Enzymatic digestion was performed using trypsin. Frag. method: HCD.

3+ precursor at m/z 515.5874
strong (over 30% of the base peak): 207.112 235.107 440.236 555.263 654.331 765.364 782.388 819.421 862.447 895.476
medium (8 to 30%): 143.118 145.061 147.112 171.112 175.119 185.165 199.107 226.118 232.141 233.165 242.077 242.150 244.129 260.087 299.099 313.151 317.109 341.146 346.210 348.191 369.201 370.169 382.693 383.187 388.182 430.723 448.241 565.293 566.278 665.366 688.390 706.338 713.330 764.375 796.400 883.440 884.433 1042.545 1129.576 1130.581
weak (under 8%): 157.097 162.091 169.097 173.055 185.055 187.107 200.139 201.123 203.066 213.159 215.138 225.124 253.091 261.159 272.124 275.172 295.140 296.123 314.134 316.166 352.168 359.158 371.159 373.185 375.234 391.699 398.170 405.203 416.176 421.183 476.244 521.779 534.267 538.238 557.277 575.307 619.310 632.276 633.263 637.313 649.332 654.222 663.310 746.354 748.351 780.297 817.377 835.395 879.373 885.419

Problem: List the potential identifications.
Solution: GSDGVSFIQVDAHGR (high, 99%)

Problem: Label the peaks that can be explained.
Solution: y7 782.388 | y6 654.331 | internal SF-CO 207.112 | y5 555.263 | y4 440.236 | internal SF 235.107 | y8 895.476 | y7-NH3 765.364 | y7-NH3++ 383.187 | a5 388.182 | y10++ 565.293 | b3-H2O 242.077 | y10 iso1 1130.581 | b2 145.061 | y2 232.141 | internal IQ 242.150 | y8++ 448.241 | y10 1129.576 | b4 317.109 | y7-H2O++ 382.693 | internal FI-CO 233.165 | y7-H2O 764.375 | b3 260.087 | y3 369.201 | y9 1042.545 | internal GVS-H2O 226.118 | internal GVS 244.129 | y1 175.119 | internal SFI 348.191 | b4-H2O 299.099 | internal GV 157.097 | internal VS 187.107 | y9++ 521.779 | internal FI 261.159 | y7++ 391.699 | y3-NH3 352.168 | internal DGV 272.124 | internal SD 203.066 | internal SDGV 359.158 | b5-H2O 398.170 | y5-NH3 538.238 | internal DG 173.055 | internal SD-H2O 185.055 | b5 416.176 | internal VS-H2O 169.097

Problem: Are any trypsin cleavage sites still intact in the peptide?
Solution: No site was missed.

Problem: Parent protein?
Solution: Penicillin-binding protein 2 (B9G79_06960, A0A1Z3N782, Bdellovibrio bacteriovorus), residues 219 to 233.

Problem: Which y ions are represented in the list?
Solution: y1, y2, y3, y4, y5, y6, y7, y8, y9 and y10.